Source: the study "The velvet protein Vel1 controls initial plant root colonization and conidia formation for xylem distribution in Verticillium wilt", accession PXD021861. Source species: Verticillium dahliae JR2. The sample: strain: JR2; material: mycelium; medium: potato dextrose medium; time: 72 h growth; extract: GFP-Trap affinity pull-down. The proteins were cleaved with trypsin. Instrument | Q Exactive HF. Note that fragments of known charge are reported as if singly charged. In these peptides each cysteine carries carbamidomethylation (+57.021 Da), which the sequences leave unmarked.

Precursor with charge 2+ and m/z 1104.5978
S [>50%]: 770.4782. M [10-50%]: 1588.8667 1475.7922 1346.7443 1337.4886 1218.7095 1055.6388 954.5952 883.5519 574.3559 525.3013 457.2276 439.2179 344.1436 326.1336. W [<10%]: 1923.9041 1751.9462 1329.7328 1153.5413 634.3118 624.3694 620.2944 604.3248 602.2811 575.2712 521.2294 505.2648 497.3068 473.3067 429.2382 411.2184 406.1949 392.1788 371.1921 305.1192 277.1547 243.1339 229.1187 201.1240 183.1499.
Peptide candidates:
- EVDLYLEQYTALPVTGGIVK, 99%
Mods: none
Precursor error: +3.8 ppm
Intensity explained: 87%
Bonds covered: 13 of 19
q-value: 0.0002
Residues the ladder does not order: E1-V2, P13-V14, G16-K20
Fragment matches: a2 201.1240, b2 229.1187, LE internal 243.1339, LY internal 277.1547, b3-H2O 326.1336, b3 344.1436, LEQ internal 371.1921, DLY internal 392.1788, YLE internal 406.1949, b4-H2O 439.2179, b4 457.2276, y5 473.3067, DLYL internal 505.2648, PVTGGI internal 525.3013, y6 574.3559, b5-H2O 602.2811, b5 620.2944, y8 770.4782, y9 883.5519, y10 954.5952, y11 1055.6388, b9 1153.5413, y12 1218.7095, y13-NH3 1329.7328, y13 1346.7443, y14 1475.7922, y15 1588.8667, y16 1751.9462